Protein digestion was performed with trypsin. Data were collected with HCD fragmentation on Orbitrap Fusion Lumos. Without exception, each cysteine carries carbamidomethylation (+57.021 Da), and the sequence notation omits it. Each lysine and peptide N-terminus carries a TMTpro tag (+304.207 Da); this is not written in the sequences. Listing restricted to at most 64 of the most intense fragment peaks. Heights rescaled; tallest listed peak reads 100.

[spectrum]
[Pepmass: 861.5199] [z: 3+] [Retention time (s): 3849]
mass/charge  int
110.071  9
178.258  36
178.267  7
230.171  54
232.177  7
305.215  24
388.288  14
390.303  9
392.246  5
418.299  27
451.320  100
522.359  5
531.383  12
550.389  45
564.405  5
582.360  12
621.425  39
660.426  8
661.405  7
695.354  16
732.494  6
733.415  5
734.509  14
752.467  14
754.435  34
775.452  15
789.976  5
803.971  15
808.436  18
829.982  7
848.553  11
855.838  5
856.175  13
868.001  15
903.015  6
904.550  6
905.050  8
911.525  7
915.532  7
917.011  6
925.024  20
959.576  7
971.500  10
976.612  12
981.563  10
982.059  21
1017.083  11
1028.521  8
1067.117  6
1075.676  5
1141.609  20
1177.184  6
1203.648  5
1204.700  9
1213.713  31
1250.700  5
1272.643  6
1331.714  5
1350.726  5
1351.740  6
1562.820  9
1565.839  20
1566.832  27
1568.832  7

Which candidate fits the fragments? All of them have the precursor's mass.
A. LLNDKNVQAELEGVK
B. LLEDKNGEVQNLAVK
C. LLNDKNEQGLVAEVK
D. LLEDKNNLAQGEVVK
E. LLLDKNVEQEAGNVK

Answer: B
Matches among the b and y ions: 5 for A, 19 for B, 5 for C, 10 for D and 5 for E.

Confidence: confident, 99%
Peak identities:
m/z 305.215: whole tag
m/z 390.303: a1+
m/z 418.299: b1+
m/z 451.320: y1+
m/z 531.383: b2+
m/z 550.389: y2+
m/z 621.425: y3+
m/z 660.426: b3+
m/z 661.405: b6++
m/z 733.415: internal-KNGE
m/z 734.509: y4+
m/z 754.435: b8++
m/z 775.452: b4+
m/z 803.971: b9++
m/z 848.553: y5+
m/z 855.838: precursor-NH3+++
m/z 856.175: precursor-NH3+++ isotope
m/z 868.001: b10++
m/z 904.550: y11++
m/z 905.050: y11++ isotope
m/z 925.024: b11++
m/z 959.576: y6-NH3+
m/z 976.612: y6+
m/z 981.563: b12++
m/z 982.059: b12++ isotope
m/z 1017.083: b13++
m/z 1075.676: y7+
Probably mixed in: SSSEIYGLMK (2+, m/z 861.99): y2+ 582.360, b4+ 695.354, y4+ 752.467, b5+ 808.436, y5+ 915.532, b6+ 971.500, b7+ 1028.521, b8+ 1141.609, b9+ 1272.643, y9+ 1331.714